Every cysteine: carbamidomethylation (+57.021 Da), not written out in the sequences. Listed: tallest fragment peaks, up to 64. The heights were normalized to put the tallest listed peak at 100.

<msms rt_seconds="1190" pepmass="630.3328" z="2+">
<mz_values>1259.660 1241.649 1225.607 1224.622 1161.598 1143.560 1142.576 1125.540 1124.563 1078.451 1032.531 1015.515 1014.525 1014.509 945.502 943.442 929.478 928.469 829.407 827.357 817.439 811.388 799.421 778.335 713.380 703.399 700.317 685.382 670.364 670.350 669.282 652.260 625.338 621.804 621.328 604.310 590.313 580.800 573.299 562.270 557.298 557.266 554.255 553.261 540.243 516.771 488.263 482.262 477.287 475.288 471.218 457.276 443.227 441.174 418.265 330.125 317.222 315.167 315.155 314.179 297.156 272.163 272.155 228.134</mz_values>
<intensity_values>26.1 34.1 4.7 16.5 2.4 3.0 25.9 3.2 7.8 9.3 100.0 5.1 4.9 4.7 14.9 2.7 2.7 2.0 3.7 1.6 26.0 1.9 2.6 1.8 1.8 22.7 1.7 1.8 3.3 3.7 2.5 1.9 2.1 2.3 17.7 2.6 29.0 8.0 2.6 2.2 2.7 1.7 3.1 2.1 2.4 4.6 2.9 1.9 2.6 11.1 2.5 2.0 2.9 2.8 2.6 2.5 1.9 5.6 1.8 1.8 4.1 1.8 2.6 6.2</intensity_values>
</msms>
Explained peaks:
- 317.22: y3 +LGK
- 418.27: y4 +T
- 475.29: y5 +G
- 590.31: y6 +D
- 703.40: y7 +L
- 817.44: y8 +N
- 945.50: y9 +Q
- 1032.53: y10 +S
- 516.77: y10^2
- 580.80: y11^2 +Q
- 228.13: b2 +VQ
- 315.17: b3 +S
- 443.23: b4 +Q
- 557.27: b5 +N
- 670.35: b6 +L
- 943.44: b9 +DGT
- 457.28: y5-H2O
- 685.38: y7-H2O
- 799.42: y8-H2O
- 928.47: y9-NH3
- 1014.53: y10-H2O
- 1015.52: y10-NH3
- 1142.58: y11-H2O
- 1143.56: y11-NH3
- 297.16: b3-H2O
- 540.24: b5-NH3
- 621.33: precursor-H2O^2
- 1259.66: precursor
- 471.22: int. QNLD
Likeliest peptide: VQSQNLDGTLGK
Confidence: 0.99
Molecular formula: C52H90N16O20; Monoisotopic mass: 1258.6517 Da; Precursor error: -0.5 ppm; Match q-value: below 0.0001; Protein match: Glucose / sorbosone dehydrogenase (CCNA_01575, A0A0H3C7S1); Species: Caulobacter vibrioides; Precursor neutral mass: 1258.651 Da; Order not shown by the fragments: L10-K12

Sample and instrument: The sample material stems from Caulobacter vibrioides NA1000. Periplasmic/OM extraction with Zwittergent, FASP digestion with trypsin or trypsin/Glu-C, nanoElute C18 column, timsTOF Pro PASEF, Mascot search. Sample details: strain: NA1000; medium: PYE. Protein cleavage by trypsin. Source instrument: timsTOF Pro.